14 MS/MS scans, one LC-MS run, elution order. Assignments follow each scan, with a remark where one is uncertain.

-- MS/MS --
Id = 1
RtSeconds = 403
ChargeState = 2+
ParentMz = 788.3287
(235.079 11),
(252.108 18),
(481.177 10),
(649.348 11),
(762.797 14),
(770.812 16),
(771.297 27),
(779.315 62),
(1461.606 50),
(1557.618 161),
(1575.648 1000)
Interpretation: NHNDDTDDLSNSTK (probable)
Calculated monoisotopic mass: 1574.6445 Da
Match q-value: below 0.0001
Organism: Saccharomyces cerevisiae
Precursor neutral mass: 1574.643 Da
Order taken from the database: N3-D4, D5-D8, L9-K14
Fragment assignments: 649.348 y6; 1461.606 y13; 252.108 b2; 481.177 b4; 235.079 b2-17; 779.315 p-18^2; 1575.648 p

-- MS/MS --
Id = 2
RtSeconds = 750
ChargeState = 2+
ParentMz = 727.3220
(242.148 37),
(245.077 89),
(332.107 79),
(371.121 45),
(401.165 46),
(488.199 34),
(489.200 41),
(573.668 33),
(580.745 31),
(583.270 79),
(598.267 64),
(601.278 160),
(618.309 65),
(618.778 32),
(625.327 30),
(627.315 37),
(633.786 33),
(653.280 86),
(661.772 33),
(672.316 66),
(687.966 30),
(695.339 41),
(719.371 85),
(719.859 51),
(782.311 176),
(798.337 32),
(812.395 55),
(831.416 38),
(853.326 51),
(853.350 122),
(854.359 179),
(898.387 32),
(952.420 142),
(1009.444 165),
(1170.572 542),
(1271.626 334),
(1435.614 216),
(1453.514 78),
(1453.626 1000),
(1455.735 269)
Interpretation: ISDEGVAEDEFDK (probable)
Calculated monoisotopic mass: 1452.6256 Da
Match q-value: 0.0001
Organism: Saccharomyces cerevisiae
Precursor neutral mass: 1452.629 Da
Order taken from the database: I1-E4, D9-K13
Fragment assignments: 653.280 y5; 782.311 y6; 853.350 y7; 952.420 y8; 1009.444 y9; 601.278 b6; 672.316 b7; 661.772 y12-18^2; 583.270 b6-18; 898.387 b9-18; 1453.626 p; 332.107 int(SDE); 401.165 int(DEGV)

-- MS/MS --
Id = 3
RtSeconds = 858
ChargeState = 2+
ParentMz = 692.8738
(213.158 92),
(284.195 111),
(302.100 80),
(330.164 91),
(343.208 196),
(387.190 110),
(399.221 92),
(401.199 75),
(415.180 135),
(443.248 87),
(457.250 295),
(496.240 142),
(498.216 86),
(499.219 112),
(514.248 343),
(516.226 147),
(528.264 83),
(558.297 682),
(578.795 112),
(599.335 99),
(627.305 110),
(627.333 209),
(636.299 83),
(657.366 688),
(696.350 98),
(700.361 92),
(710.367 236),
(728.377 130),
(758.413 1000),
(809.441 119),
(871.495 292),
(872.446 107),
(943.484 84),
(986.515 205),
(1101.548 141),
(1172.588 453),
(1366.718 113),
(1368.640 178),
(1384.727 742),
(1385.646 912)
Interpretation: LADDVLQLLDNR (probable)
Calculated monoisotopic mass: 1383.7358 Da
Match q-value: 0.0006
Organism: Saccharomyces cerevisiae
Precursor neutral mass: 1383.733 Da
Order taken from the database: L1-D4, Q7-R12
Fragment assignments: 758.413 y6; 871.495 y7; 415.180 b4; 514.248 b5; 627.333 b6; 496.240 b5-18; 599.335 a6; 1384.727 p

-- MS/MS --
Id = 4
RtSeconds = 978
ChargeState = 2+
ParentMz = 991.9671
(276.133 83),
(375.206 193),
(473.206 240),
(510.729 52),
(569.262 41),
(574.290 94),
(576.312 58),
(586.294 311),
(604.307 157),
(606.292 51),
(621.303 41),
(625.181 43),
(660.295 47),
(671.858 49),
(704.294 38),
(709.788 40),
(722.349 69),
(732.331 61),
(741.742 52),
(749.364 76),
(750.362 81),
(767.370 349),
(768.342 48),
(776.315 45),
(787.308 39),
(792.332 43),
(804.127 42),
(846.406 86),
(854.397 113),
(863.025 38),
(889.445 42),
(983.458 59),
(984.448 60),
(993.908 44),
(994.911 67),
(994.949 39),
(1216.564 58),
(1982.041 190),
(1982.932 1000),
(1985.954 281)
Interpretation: FQQSIYPSLNNSGGDPMK (uncertain)
Precursor neutral mass: 1981.920 Da
Fragment assignments: 375.206 y3; 1216.564 y12; 854.397 y16^2; 276.133 b2; 604.307 b5; 767.370 b6; 586.294 b5-18; 749.364 b6-18; 846.406 b7-18; 576.312 a5; 983.458 p-17^2; 1982.932 p

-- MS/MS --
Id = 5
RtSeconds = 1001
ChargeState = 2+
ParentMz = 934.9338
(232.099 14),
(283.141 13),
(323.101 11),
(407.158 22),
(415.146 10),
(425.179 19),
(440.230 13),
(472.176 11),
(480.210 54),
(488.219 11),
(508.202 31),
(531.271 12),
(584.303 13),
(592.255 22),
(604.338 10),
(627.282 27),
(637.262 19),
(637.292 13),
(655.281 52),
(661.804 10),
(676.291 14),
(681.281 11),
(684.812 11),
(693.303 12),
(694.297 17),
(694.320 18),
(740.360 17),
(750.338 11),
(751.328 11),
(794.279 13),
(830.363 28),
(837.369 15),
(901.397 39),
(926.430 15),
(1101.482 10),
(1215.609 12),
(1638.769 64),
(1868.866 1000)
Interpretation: TENYFLSIAHTSENDK (probable)
Calculated monoisotopic mass: 1867.8588 Da
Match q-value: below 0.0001
Organism: Saccharomyces cerevisiae
Precursor neutral mass: 1867.853 Da
Order taken from the database: T1-E2, N3-Y4, F5-I8, S12-K16
Fragment assignments: 592.255 y5; 693.303 y6; 830.363 y7; 901.397 y8; 1638.769 y14; 508.202 b4; 637.262 b5-18; 750.338 b6-18; 751.328 b6-17; 837.369 b7-18; 480.210 a4; 1868.866 p

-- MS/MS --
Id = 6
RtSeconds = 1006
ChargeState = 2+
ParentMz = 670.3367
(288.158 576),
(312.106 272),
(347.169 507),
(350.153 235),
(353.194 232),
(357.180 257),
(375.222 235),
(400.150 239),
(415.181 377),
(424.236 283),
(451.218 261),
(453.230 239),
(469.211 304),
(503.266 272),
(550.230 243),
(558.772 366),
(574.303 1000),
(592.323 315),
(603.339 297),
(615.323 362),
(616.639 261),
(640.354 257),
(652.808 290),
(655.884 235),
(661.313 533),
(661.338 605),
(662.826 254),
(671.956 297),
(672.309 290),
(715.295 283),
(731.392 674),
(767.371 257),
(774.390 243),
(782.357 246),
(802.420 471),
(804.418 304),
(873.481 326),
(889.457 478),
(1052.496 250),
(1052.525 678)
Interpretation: SSLYSAQDLLDK (secure)
Calculated monoisotopic mass: 1338.6667 Da
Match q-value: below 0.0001
Organism: Saccharomyces cerevisiae
Precursor neutral mass: 1338.659 Da
Order taken from the database: S1-L3, D8-L9, L10-K12
Fragment assignments: 375.222 y3; 603.339 y5; 731.392 y6; 802.420 y7; 889.457 y8; 1052.525 y9; 288.158 b3; 451.218 b4; 574.303 y10-18^2; 661.338 p-18^2

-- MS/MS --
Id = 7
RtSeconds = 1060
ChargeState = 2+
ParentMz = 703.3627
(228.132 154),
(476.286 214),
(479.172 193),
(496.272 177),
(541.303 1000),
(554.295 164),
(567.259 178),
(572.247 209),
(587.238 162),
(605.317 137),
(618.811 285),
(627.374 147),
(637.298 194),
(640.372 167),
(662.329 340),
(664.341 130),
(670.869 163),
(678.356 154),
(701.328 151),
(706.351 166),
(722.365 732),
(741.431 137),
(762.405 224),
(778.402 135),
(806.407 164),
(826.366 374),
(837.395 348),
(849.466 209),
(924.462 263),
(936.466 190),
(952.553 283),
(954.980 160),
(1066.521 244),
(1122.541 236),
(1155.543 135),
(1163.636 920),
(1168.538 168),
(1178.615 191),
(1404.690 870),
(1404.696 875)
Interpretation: GLLGEVDPEYVSK (probable)
Calculated monoisotopic mass: 1404.7137 Da
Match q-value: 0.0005
Organism: Saccharomyces cerevisiae
Precursor neutral mass: 1404.711 Da
Order taken from the database: G1-L3, G4-E5, P8-E9, Y10-K13
Fragment assignments: 496.272 y4; 722.365 y6; 837.395 y7; 936.466 y8; 1122.541 y10

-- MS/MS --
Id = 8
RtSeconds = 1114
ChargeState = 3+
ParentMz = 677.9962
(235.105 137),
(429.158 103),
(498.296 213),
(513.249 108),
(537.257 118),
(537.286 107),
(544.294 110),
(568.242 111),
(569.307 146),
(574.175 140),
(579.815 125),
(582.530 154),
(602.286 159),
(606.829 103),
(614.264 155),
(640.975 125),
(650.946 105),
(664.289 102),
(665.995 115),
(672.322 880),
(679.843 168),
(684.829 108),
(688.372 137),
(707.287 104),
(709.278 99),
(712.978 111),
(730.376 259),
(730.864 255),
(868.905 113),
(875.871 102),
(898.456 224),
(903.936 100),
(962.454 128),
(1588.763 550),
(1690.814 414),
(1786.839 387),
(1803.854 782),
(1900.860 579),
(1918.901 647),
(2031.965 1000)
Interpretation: IDNTETFQSVFDHLHTK (probable)
Calculated monoisotopic mass: 2030.9698 Da
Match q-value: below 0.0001
Organism: Saccharomyces cerevisiae
Precursor neutral mass: 2030.967 Da
Order taken from the database: N3-T4, F7-H13, L14-K17
Fragment assignments: 498.296 y4; 679.843 y11^2; 730.376 y12^2; 1588.763 y13; 1803.854 y15; 1918.901 y16; 1786.839 y15-17; 1900.860 y16-18; 672.322 p-17^3; 2031.965 p

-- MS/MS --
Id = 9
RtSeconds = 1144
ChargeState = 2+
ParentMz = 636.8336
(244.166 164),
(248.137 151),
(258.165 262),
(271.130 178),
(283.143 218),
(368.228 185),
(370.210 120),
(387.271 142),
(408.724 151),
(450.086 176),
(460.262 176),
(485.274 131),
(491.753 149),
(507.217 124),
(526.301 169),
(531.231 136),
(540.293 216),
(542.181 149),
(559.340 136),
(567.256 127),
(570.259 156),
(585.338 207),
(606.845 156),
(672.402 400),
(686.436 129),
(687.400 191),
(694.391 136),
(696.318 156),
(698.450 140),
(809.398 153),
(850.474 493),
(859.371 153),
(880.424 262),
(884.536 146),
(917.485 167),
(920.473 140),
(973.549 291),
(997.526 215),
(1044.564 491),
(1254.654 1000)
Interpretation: QFFYQLAVEK (probable)
Calculated monoisotopic mass: 1271.6550 Da
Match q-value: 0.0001
Organism: Saccharomyces cerevisiae
Precursor neutral mass: 1271.653 Da
Order taken from the database: Q1-F3, L6-V8, E9-K10
Fragment assignments: 559.340 y5; 687.400 y6; 850.474 y7; 997.526 b8; 696.318 b5-18; 809.398 b6-18; 880.424 b7-18; 248.137 a2

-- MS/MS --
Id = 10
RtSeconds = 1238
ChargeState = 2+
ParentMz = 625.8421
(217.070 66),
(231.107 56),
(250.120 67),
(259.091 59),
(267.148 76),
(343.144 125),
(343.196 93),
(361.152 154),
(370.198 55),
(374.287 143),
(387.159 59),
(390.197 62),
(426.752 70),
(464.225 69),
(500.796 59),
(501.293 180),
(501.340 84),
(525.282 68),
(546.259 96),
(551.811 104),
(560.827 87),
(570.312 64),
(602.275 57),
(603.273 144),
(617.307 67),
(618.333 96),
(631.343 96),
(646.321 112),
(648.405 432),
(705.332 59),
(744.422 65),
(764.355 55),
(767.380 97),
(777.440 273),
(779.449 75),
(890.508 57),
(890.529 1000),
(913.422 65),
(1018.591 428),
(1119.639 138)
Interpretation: MTQLEFQLLK (secure)
Calculated monoisotopic mass: 1249.6740 Da
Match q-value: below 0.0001
Organism: Saccharomyces cerevisiae
Precursor neutral mass: 1249.670 Da
Order taken from the database: Q7-K10
Fragment assignments: 501.340 y4; 648.405 y5; 777.440 y6; 890.529 y7; 1018.591 y8; 1119.639 y9; 361.152 b3; 603.273 b5; 500.796 y8-18^2; 501.293 y8-17^2; 551.811 y9-17^2; 343.144 b3-18; 343.196 int(TQL)

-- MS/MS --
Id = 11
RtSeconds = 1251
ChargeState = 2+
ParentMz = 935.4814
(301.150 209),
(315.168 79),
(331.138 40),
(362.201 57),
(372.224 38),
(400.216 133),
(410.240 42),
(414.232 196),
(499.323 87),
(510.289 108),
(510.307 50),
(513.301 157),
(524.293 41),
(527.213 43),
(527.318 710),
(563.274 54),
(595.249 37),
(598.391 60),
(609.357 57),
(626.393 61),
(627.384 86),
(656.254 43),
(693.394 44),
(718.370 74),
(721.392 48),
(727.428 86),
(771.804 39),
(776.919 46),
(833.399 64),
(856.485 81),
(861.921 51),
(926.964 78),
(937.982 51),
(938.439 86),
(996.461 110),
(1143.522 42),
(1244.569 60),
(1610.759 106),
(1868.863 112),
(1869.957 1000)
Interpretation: IISNVVTFYDEINTNK (probable)
Calculated monoisotopic mass: 1868.9520 Da
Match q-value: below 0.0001
Organism: Saccharomyces cerevisiae
Precursor neutral mass: 1868.948 Da
Order taken from the database: I1-V5, E11-N13, T14-K16
Fragment assignments: 362.201 y3; 718.370 y6; 833.399 y7; 996.461 y8; 1143.522 y9; 1244.569 y10; 527.318 b5; 626.393 b6; 727.428 b7; 410.240 b4-18; 510.289 b5-17; 609.357 b6-17; 856.485 b8-18; 499.323 a5; 598.391 a6; 926.964 p-17^2; 1869.957 p; 301.150 int(SNV); 315.168 int(ISN); 400.216 int(SNVV); 414.232 int(ISNV); 527.213 int(TFYD)

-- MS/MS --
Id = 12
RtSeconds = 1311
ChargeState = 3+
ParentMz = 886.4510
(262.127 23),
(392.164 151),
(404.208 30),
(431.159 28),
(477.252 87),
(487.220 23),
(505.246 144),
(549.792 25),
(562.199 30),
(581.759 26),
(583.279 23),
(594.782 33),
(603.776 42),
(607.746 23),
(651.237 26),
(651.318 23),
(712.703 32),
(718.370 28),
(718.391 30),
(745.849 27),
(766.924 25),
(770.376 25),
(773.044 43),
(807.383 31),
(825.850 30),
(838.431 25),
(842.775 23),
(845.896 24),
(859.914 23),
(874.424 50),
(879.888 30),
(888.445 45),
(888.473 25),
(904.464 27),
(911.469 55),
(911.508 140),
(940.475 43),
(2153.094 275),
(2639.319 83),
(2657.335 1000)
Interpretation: MPYIPGSQETTLNSQVPEFLLHR (uncertain)
Precursor neutral mass: 2656.331 Da
Fragment assignments: 911.508 y7; 2153.094 y19; 842.775 y22^3; 392.164 b3; 505.246 b4; 718.391 y12-17^2; 477.252 a4; 2657.335 p

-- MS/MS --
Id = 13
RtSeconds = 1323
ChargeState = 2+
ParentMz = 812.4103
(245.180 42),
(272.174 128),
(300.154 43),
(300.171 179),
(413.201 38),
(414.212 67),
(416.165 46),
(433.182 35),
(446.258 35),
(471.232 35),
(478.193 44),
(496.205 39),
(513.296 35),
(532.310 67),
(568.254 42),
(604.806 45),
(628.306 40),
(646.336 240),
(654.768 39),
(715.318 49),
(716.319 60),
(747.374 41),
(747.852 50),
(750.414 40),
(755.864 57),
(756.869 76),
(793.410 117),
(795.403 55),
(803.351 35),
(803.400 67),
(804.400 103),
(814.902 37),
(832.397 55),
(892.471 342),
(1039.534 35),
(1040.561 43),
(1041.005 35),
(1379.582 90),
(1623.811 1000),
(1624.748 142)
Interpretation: LWNGNFVFDSPISK (secure)
Calculated monoisotopic mass: 1622.8093 Da
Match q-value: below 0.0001
Organism: Saccharomyces cerevisiae
Precursor neutral mass: 1622.806 Da
Order taken from the database: D9-K14
Fragment assignments: 646.336 y6; 793.410 y7; 892.471 y8; 1039.534 y9; 755.864 y13^2; 300.171 b2; 414.212 b3; 471.232 b4; 513.296 y5-18; 568.254 b5-17; 715.318 b6-17; 272.174 a2; 803.400 p-18^2; 1623.811 p; 413.201 int(DSPI); 433.182 int(NGNF)

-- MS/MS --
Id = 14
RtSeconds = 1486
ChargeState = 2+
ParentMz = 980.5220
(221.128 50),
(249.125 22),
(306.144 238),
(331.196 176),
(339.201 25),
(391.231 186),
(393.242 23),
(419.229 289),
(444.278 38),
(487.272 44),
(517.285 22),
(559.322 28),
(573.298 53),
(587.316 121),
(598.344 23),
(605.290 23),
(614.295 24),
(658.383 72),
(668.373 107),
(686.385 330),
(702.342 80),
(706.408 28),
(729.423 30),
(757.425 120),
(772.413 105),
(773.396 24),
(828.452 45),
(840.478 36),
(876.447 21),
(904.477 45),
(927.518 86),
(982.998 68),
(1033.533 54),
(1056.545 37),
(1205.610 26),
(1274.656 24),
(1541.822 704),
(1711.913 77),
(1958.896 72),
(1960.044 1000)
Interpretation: TFGLPAVAFESPGELLPSK (secure)
Calculated monoisotopic mass: 1959.0353 Da
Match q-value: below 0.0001
Organism: Saccharomyces cerevisiae
Precursor neutral mass: 1959.029 Da
Order taken from the database: T1-F2, P5-A6, P12-G13, E14-L15, P17-K19
Fragment assignments: 331.196 y3; 444.278 y4; 840.478 y8; 927.518 y9; 1056.545 y10; 1541.822 y15; 1711.913 y17; 249.125 b2; 306.144 b3; 419.229 b4; 587.316 b6; 686.385 b7; 757.425 b8; 904.477 b9; 1033.533 b10; 1274.656 b13; 668.373 b7-18; 221.128 a2; 391.231 a4; 559.322 a6; 729.423 a8; 1960.044 p; 339.201 int(GLPA)

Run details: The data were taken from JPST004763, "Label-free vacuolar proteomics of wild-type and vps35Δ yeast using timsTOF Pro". Biological source: Saccharomyces cerevisiae. Conditions of this sample: strain: BY4741; material: isolated vacuoles; genotype: vps35 deletion; time: stationary phase. Digestion was done with trypsin. Measured on timsTOF Pro.